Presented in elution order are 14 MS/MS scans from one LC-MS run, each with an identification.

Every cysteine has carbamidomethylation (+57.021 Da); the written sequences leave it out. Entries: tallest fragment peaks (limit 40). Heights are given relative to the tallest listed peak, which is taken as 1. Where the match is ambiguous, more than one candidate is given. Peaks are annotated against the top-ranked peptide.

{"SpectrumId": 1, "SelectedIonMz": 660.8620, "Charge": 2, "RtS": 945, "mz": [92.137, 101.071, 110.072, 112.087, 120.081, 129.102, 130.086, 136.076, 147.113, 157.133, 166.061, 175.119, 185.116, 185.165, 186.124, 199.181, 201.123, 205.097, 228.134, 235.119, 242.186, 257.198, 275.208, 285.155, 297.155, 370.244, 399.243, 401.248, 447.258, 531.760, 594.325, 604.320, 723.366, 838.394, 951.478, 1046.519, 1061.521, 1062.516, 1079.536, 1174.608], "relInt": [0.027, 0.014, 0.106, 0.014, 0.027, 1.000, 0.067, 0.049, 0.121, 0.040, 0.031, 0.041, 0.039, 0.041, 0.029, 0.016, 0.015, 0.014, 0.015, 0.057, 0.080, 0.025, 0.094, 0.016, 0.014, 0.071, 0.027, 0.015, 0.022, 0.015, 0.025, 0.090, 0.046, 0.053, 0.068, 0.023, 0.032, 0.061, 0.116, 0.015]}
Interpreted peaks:
mz,ion
147.113,y1 +K
275.208,y2 +K
447.258,y4 +GD
594.325,y5 +F
723.366,y6 +E
838.394,y7 +D
951.478,y8 +L
1079.536,y9 +Q
604.320,y10++ +K
242.186,b2 +IK
370.244,b3 +Q
1046.519,b9
1174.608,b10 +K
129.102,y1-H2O
130.086,y1-NH3
257.198,y2-H2O
1061.521,y9-H2O
1062.516,y9-NH3
531.760,y9-NH3++
101.071,Imm-Q
120.081,Imm-F
Peptide: IKQLDEFGDKK - 99%

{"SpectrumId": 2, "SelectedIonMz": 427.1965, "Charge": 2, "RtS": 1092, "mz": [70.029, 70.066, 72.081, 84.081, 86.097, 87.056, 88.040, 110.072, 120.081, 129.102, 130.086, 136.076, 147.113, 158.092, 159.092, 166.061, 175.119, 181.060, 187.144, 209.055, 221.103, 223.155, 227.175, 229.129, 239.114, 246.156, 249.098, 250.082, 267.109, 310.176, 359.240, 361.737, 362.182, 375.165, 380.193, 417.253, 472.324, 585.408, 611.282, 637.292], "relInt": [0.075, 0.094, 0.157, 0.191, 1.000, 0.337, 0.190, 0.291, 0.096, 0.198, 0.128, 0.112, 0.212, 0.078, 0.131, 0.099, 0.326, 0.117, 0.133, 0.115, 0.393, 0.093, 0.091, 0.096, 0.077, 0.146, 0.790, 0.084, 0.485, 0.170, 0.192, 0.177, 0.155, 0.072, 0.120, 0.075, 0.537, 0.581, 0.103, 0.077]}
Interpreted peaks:
mz,ion
147.113,y1 +K
310.176,y2 +Y
611.282,y4 +DW
129.102,y1-H2O
130.086,y1-NH3
87.056,a1
84.081,Imm-K-NH3
88.040,Imm-D
136.076,Imm-Y
159.092,Imm-W
Peptide: NGADWYK - 90%
Apparently also in the isolation window: EHILLAR [z=2] - y1 175.119, y2 246.156, b2 267.109, y3 359.240, b3 380.193, y4 472.324, y5 585.408

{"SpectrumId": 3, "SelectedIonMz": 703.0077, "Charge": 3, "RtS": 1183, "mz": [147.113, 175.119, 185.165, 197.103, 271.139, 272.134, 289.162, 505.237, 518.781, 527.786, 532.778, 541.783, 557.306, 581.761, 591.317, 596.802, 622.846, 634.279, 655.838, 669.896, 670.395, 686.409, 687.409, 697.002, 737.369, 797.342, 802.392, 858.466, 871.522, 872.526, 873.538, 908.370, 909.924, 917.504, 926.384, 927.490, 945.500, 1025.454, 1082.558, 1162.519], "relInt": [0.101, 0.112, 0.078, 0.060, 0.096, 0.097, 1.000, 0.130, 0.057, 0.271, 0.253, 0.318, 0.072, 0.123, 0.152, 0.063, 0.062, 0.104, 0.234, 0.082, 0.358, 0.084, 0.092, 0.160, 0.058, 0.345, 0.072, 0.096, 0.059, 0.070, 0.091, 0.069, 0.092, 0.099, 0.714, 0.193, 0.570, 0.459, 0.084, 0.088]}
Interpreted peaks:
mz,ion
175.119,y1 +R
289.162,y2 +N
505.237,y4 +TD
634.279,y5 +E
797.342,y6 +Y
926.384,y7 +E
1025.454,y8 +V
1162.519,y9 +H
581.761,y9++
557.306,b5
670.395,b6 +I
858.466,b8 +ST
945.500,b9 +S
1082.558,b10 +H
541.783,b10++
591.317,b11++ +V
655.838,b12++ +E
737.369,b13++ +Y
909.924,b16++ +ETD
272.134,y2-NH3
908.370,y7-H2O
927.490,b9-H2O
532.778,b10-H2O++
917.504,a9
697.002,precursor-H2O+++
Peptide: ERGITISTSHVEYETDNR - 98%

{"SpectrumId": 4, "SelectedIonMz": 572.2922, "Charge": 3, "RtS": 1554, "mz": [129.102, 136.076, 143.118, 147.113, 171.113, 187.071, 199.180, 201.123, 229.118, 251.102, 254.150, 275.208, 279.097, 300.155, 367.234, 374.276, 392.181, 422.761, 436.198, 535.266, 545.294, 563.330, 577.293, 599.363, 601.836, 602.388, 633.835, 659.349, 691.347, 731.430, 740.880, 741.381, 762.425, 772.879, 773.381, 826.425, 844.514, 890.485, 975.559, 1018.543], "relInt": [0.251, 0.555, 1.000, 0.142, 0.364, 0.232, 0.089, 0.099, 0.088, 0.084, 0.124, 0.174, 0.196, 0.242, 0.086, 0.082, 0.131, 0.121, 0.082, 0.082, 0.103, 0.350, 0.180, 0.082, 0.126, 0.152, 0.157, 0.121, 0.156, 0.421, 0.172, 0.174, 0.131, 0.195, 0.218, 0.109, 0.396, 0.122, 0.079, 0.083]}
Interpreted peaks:
mz,ion
436.198,y3 +NM(+15.99)R
535.266,y4 +V
826.425,y6 +YK
577.293,y9++ +AQQ
633.835,y10++ +L
691.347,y11++ +D
772.879,y12++ +Y
171.113,b2 +AV
599.363,y5-CH4SO
762.425,y6-CH4SO
890.485,y7-CH4SO
1018.543,y8-CH4SO
545.294,y9-CH4SO++
601.836,y10-CH4SO++
659.349,y11-CH4SO++
740.880,y12-CH4SO++
143.118,a2
300.155,internal-DLA
392.181,internal-YDL
136.076,Imm-Y
741.381,y12-CH4SO++ isotope
773.381,y12++ isotope
Peptide: AVYDLAQQYKVNM(+15.99)R - 99%

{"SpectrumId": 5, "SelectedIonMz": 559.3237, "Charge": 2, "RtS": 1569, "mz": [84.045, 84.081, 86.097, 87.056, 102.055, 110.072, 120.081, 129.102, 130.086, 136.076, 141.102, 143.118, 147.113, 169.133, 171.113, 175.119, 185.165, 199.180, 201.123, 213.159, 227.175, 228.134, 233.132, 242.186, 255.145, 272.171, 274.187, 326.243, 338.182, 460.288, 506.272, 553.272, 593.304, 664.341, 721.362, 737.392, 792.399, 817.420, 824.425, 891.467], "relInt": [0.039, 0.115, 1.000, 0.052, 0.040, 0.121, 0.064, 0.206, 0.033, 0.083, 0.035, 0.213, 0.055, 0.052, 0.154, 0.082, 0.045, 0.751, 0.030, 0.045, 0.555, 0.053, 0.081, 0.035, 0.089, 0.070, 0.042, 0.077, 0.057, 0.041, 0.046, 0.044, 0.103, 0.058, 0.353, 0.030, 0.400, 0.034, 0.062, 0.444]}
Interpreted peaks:
mz,ion
175.119,y1 +R
272.171,y2 +P
506.272,y4 +AY
593.304,y5 +S
664.341,y6 +A
721.362,y7 +G
792.399,y8 +A
891.467,y9 +V
227.175,b2 +LI
326.243,b3 +V
255.145,y2-NH3
199.180,a2
143.118,internal-VA-CO
171.113,internal-VA
185.165,internal-IV-CO
213.159,internal-IV
228.134,internal-VAG
86.097,Imm-L/I
136.076,Imm-Y
Peptide: LIVAGASAYPR - 99%

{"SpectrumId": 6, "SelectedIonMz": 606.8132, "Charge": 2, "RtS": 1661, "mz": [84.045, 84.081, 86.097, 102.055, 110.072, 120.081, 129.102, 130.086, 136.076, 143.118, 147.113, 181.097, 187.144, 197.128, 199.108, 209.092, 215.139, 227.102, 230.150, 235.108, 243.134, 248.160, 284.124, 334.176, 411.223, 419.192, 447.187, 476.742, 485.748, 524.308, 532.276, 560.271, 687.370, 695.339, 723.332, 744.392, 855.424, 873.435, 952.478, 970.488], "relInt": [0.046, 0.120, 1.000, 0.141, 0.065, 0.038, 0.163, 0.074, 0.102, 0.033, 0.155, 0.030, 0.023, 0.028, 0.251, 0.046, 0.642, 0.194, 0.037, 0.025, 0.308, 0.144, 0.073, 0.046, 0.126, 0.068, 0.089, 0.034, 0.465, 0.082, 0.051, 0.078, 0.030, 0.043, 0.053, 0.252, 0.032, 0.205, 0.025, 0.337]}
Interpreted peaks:
mz,ion
147.113,y1 +K
248.160,y2 +T
411.223,y3 +Y
524.308,y4 +L
687.370,y5 +Y
744.392,y6 +G
873.435,y7 +E
970.488,y8 +P
485.748,y8++
243.134,b2 +IE
129.102,y1-H2O
130.086,y1-NH3
230.150,y2-H2O
855.424,y7-H2O
952.478,y8-H2O
476.742,y8-H2O++
215.139,a2
199.108,internal-EP-CO
209.092,internal-EP-H2O
227.102,internal-EP
284.124,internal-PEG
334.176,internal-GYL
447.187,internal-PEGY
560.271,internal-PEGYL
723.332,internal-PEGYLY
84.045,Imm-E-H2O
84.081,Imm-K-NH3
86.097,Imm-L/I
102.055,Imm-E
136.076,Imm-Y
Peptide: IEPEGYLYTK - 99%

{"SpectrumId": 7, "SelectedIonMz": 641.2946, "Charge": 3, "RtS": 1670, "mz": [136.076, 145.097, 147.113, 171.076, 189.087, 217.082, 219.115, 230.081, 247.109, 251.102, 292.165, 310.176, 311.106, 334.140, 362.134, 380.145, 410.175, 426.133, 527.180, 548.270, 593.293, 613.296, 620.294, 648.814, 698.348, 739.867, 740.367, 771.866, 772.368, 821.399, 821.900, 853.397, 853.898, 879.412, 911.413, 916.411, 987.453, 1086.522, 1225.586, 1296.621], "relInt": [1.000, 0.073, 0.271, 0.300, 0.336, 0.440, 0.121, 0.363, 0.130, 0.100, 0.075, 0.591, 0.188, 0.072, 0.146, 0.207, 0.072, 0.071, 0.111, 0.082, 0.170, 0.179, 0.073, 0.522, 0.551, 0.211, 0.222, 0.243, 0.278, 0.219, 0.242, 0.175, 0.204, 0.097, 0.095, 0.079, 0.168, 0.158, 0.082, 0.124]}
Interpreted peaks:
mz,ion
147.113,y1 +K
310.176,y2 +Y
593.293,y5 +GPE
1225.586,y10
613.296,y10++
1296.621,y11 +A
648.814,y11++
698.348,y12++ +V
771.866,y13++ +M(+15.99)
853.397,y14++ +Y
217.082,b2 +TD
380.145,b3 +Y
527.180,b4 +M(+15.99)
292.165,y2-H2O
739.867,y13-CH4SO++
821.399,y14-CH4SO++
362.134,b3-H2O
189.087,a2
219.115,internal-AF
247.109,internal-M(+15.99)V
311.106,internal-YM(+15.99)
410.175,internal-YM(+15.99)V
426.133,internal-DYM(+15.99)
136.076,Imm-Y
740.367,y13-CH4SO++ isotope
772.368,y13++ isotope
821.900,y14-CH4SO++ isotope
853.898,y14++ isotope
Peptide: TDYM(+15.99)VAFERAEGPEYK - 99%

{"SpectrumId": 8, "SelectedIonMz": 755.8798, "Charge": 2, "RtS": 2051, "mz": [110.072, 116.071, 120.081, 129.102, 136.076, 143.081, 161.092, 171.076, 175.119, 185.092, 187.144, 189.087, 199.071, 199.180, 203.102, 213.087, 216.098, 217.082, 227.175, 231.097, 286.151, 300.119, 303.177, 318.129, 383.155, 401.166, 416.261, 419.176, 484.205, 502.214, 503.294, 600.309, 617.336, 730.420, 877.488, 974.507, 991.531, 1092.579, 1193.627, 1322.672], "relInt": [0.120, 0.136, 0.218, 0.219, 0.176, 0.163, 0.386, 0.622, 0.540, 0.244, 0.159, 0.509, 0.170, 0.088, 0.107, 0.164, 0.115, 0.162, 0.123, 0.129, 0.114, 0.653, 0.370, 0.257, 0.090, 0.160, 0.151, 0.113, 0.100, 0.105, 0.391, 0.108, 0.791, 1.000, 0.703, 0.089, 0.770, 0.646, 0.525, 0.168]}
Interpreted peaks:
mz,ion
175.119,y1 +R
303.177,y2 +Q
416.261,y3 +I
503.294,y4 +S
617.336,y5 +N
730.420,y6 +L
877.488,y7 +F
991.531,y8 +N
1092.579,y9 +T
1193.627,y10 +T
1322.672,y11 +E
189.087,b2 +TS
318.129,b3 +E
419.176,b4 +T
286.151,y2-NH3
600.309,y5-NH3
974.507,y8-NH3
171.076,b2-H2O
300.119,b3-H2O
401.166,b4-H2O
502.214,b5-H2O
161.092,a2
185.092,internal-TT-H2O
199.071,internal-SE-H2O
203.102,internal-TT
213.087,internal-ET-H2O
216.098,internal-TN
217.082,internal-SE
231.097,internal-ET
120.081,Imm-F
Peptide: TSETTNFLNSIQR - 99%

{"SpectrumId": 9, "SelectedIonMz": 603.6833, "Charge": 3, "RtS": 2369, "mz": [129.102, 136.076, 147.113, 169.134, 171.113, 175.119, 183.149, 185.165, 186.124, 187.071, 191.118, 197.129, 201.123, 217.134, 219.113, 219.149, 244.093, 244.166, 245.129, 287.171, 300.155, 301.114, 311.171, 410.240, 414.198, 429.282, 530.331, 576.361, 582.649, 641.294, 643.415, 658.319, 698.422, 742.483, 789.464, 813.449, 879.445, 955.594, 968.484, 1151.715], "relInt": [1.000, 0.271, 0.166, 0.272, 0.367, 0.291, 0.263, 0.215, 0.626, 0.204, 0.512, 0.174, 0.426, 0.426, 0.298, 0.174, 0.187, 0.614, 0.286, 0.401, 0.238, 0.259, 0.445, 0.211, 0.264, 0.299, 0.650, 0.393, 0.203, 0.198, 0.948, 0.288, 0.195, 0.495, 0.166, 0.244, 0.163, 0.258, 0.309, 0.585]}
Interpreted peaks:
mz,ion
147.113,y1 +K
244.166,y2 +P
429.282,y4 +GK
530.331,y5 +T
643.415,y6 +I
742.483,y7 +V
955.594,y9 +NV
1151.715,y11 +PV
576.361,y11++
698.422,y13++ +PF
171.113,b2 +LG
300.155,b3 +E
414.198,b4 +N
658.319,b6 +PF
968.484,b9 +PVN
129.102,y1-H2O
641.294,b6-NH3
169.134,internal-PV-CO
186.124,internal-GK
187.071,internal-GE
197.129,internal-PV
217.134,internal-PF-CO
244.093,internal-EN
245.129,internal-PF
287.171,internal-TGK
301.114,internal-GEN
311.171,internal-PVN
410.240,internal-PVNV
Peptide: LGENPFPVNVVITGKPK - 99%

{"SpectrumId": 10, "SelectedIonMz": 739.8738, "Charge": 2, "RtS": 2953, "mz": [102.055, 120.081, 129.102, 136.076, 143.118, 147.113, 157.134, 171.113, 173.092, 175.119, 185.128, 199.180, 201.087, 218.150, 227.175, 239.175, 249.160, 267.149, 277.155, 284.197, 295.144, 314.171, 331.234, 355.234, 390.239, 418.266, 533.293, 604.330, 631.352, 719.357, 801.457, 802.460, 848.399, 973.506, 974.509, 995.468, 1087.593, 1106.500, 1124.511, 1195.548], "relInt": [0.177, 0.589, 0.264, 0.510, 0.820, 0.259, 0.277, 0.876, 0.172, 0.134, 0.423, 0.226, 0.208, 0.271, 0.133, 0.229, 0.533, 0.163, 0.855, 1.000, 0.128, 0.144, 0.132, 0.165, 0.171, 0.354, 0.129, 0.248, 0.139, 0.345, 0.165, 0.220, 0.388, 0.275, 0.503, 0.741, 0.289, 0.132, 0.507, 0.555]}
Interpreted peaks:
mz,ion
147.113,y1 +K
218.150,y2 +A
331.234,y3 +L
418.266,y4 +S
533.293,y5 +D
604.330,y6 +A
719.357,y7 +D
848.399,y8 +E
995.468,y9 +F
1124.511,y10 +E
1195.548,y11 +A
171.113,b2 +GL
284.197,b3 +L
355.234,b4 +A
129.102,y1-H2O
1106.500,y10-H2O
143.118,a2
157.134,internal-LA-CO
173.092,internal-AE-CO
185.128,internal-LA
199.180,internal-LL-CO
201.087,internal-AE
227.175,internal-LL
314.171,internal-LAE
102.055,Imm-E
120.081,Imm-F
Peptide: GLLAEFEDADSLAK - 99%

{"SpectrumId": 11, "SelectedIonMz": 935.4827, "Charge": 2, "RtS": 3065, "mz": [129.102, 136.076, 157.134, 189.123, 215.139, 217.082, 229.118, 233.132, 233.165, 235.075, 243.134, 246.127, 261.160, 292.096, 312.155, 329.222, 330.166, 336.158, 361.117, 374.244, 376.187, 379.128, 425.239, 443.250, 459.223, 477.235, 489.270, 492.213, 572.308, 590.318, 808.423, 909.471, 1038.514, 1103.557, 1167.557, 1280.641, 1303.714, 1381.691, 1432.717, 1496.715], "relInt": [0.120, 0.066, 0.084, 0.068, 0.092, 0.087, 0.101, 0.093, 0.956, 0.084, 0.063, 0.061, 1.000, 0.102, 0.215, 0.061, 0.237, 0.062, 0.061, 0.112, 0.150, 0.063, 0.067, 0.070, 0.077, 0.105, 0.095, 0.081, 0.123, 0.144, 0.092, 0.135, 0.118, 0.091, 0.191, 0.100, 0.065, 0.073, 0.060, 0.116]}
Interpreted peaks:
mz,ion
189.123,y2 +IG
336.158,y3 +M(+15.99)
808.423,y8
909.471,y9 +T
1038.514,y10 +E
1167.557,y11 +E
1280.641,y12 +L
1381.691,y13 +T
1496.715,y14 +D
261.160,b2 +LF
374.244,b3 +I
489.270,b4 +D
590.318,b5 +T
1303.714,b11
1103.557,y11-CH4SO
1432.717,y14-CH4SO
572.308,b5-H2O
233.165,a2
215.139,internal-TL
217.082,internal-DT
229.118,internal-ID
235.075,internal-SM(+15.99)
243.134,internal-LE
292.096,internal-GSM(+15.99)
312.155,internal-IDT-H2O
330.166,internal-IDT
376.187,internal-FID
379.128,internal-SGSM(+15.99)
443.250,internal-IDTL
477.235,internal-FIDT
Peptide: LFIDTLEETKLSGSM(+15.99)IG - 99%

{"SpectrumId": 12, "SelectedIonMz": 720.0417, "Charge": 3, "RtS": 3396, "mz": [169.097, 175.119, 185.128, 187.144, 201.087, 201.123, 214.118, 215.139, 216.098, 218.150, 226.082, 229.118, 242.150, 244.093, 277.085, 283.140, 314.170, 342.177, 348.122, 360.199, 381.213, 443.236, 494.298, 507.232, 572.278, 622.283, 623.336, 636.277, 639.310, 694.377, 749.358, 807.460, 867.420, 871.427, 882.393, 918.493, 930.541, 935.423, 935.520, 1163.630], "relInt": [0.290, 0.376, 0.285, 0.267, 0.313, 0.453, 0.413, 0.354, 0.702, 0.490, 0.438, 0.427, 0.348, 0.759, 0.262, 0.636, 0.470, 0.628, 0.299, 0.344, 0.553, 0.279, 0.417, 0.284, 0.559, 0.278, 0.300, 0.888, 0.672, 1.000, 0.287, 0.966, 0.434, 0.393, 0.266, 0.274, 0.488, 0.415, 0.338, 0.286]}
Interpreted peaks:
mz,ion
218.150,y2 +AK
381.213,y3 +Y
494.298,y4 +L
623.336,y5 +E
694.377,y6 +A
807.460,y7 +L
935.520,y8 +Q
1163.630,y10 +DL
244.093,b2 +NE
639.310,b6
882.393,b8 +NE
201.123,y2-NH3
918.493,y8-NH3
226.082,b2-H2O
622.283,b6-NH3
216.098,a2
169.097,internal-PA
185.128,internal-LA
201.087,internal-AE
229.118,internal-LD
242.150,internal-LQ
283.140,internal-PAN
314.170,internal-LAE
342.177,internal-NLN
Peptide: NEPANLNELDLQLAELYAK - 99%

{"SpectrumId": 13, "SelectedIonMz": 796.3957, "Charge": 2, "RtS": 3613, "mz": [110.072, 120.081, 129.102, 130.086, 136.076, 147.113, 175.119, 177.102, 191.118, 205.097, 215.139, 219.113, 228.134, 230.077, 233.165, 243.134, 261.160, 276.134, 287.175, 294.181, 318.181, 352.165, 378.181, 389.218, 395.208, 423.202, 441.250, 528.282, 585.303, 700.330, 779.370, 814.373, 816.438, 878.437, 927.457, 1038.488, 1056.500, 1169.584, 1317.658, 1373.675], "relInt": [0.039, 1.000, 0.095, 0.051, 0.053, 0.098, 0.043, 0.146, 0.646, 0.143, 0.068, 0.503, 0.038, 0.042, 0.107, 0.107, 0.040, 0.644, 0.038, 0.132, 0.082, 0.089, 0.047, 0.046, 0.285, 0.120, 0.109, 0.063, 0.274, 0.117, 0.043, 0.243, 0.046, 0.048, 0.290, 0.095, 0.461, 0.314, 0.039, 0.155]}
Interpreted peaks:
mz,ion
147.113,y1 +K
294.181,y2 +F
441.250,y3 +F
528.282,y4 +S
585.303,y5 +G
700.330,y6 +D
814.373,y7 +N
927.457,y8 +L
1056.500,y9 +E
1169.584,y10 +I
1373.675,y12 +GF
219.113,b2 +AF
276.134,b3 +G
423.202,b4 +F
129.102,y1-H2O
130.086,y1-NH3
1038.488,y9-H2O
191.118,a2
395.208,a4
177.102,internal-FG-CO
205.097,internal-FG
215.139,internal-IE-CO
228.134,internal-LN
230.077,internal-ND
233.165,internal-FI-CO
243.134,internal-IE
261.160,internal-FI
318.181,internal-GFI
352.165,internal-FGF
120.081,Imm-F
Peptide: AFGFIELNDGSFFK - 99%

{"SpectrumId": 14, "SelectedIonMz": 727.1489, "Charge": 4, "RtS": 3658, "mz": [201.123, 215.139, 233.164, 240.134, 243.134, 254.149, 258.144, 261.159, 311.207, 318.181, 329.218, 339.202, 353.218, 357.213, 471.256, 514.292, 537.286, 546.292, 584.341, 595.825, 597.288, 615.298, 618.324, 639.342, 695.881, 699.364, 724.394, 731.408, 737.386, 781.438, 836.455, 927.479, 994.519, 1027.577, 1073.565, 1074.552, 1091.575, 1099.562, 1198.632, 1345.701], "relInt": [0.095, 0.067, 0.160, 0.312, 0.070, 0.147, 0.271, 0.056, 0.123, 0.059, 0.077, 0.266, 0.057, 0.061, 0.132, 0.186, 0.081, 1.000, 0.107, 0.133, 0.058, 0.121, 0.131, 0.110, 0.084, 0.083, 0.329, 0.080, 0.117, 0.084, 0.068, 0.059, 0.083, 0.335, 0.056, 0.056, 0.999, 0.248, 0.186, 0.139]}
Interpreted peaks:
mz,ion
737.386,y6
836.455,y7 +V
994.519,y9 +GT
1091.575,y10 +P
546.292,y10++
595.825,y11++ +V
639.342,y12++ +S
695.881,y13++ +L
724.394,y14++ +G
615.298,b6
1099.562,b11
1198.632,b12 +V
1345.701,b13 +F
329.218,y3-CH4SO
618.324,y5-H2O
1027.577,y10-CH4SO
1073.565,y10-H2O
1074.552,y10-NH3
514.292,y10-CH4SO++
537.286,y10-H2O++
254.149,b3-H2O
597.288,b6-H2O
201.123,internal-LS
215.139,internal-TL
233.164,internal-FI-CO
240.134,internal-GLS-H2O
243.134,internal-LE
258.144,internal-GLS
261.159,internal-FI
318.181,internal-FIG
357.213,internal-GLSV
584.341,internal-PGTVTK
Peptide: GTLEDVIKGADVFIGLSVPGTVTKDM(+15.99)VK - 90%

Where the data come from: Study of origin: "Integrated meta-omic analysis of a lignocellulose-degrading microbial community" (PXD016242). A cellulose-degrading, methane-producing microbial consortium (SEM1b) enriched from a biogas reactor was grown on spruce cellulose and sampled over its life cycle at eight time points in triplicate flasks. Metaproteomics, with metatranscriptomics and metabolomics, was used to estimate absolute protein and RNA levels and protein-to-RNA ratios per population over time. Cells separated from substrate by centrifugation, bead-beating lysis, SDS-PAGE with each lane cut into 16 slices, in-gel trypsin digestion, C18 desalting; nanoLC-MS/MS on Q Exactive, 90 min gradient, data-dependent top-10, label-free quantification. Recorded for this sample: organism: SEM1b microbial consortium (Ruminiclostridium thermocellum, Coprothermobacter proteolyticus, Methanothermobacter thermautotrophicus and others); material: cells from culture; medium: spruce cellulose medium; time: 23 h. The sample was digested using trypsin. Recorded with HCD fragmentation (instrument: Q Exactive).